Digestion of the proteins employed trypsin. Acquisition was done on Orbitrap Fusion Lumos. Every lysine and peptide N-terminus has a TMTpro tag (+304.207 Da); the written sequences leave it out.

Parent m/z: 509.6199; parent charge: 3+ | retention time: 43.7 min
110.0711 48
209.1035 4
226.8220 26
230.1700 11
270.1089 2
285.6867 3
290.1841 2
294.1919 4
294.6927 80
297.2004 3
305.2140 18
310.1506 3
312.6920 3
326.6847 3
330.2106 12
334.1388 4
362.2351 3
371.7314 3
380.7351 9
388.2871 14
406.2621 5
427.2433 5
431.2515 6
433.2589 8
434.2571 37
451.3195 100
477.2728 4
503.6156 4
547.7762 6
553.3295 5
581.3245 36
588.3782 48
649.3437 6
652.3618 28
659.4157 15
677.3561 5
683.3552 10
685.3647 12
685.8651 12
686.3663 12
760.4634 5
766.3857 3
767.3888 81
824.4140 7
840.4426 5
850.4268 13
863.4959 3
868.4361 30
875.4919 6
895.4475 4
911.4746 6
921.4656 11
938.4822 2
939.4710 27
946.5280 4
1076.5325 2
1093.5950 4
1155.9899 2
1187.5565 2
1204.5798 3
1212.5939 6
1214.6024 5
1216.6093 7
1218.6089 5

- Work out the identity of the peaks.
  y1	451.3195
y2	588.3782
y2(2+)	294.6927
y3	659.4157
y3(2+)	330.2106
y4	760.4634
y4(2+)	380.7351
y5	875.4919
y6	946.5280
y7	1093.5950
b1	434.2571
b2	581.3245
b3	652.3618
b4	767.3888
b5	868.4361
b6	939.4710
b7	1076.5325
y4-H2O(2+)	371.7314
b5-H2O	850.4268
b6-H2O	921.4656
a1	406.2621
a2	553.3295
a5	840.4426
a6	911.4746
precursor-H2O(3+)	503.6156
internal AH	209.1035
internal TAH	310.1506
internal FAD	334.1388
H immonium	110.0711
cleaved tag	305.2140

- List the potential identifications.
  EFADTAHK
Probability: 0.99

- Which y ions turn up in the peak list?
  y1, y2, y3, y4, y5, y6 and y7.

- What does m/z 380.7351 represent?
  The ion observed at m/z 380.7351 is y4(2+). It represents the last 4 residues (TAHK), charge 2+.

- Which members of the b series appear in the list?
  b1, b2, b3, b4, b5, b6 and b7.

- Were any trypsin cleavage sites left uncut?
  No missed sites.